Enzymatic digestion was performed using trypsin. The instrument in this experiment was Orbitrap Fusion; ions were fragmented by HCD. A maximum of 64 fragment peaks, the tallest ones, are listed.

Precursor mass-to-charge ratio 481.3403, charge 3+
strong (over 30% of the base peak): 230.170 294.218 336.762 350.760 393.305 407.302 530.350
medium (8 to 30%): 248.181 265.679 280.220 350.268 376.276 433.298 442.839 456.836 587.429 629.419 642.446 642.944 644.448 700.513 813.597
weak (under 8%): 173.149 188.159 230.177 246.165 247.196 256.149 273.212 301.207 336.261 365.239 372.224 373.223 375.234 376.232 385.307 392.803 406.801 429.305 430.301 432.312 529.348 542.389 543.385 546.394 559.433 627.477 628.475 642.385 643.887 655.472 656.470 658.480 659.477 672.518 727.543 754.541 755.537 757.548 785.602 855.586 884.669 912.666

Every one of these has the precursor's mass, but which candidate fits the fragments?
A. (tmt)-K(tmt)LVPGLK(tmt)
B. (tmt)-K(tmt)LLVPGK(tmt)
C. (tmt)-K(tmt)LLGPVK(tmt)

B fits best.

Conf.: 99%
Labelled peaks: 376.276 is y1; 433.298 is y2; 530.350 is y3; 265.679 is y3(2+); 629.419 is y4; 855.586 is y6; 587.429 is b1; 294.218 is b1(2+); 700.513 is b2; 350.760 is b2(2+); 813.597 is b3; 407.302 is b3(2+); 912.666 is b4; 456.836 is b4(2+); 559.433 is a1; 672.518 is a2; 785.602 is a3; 884.669 is a4; 230.170 is intact tag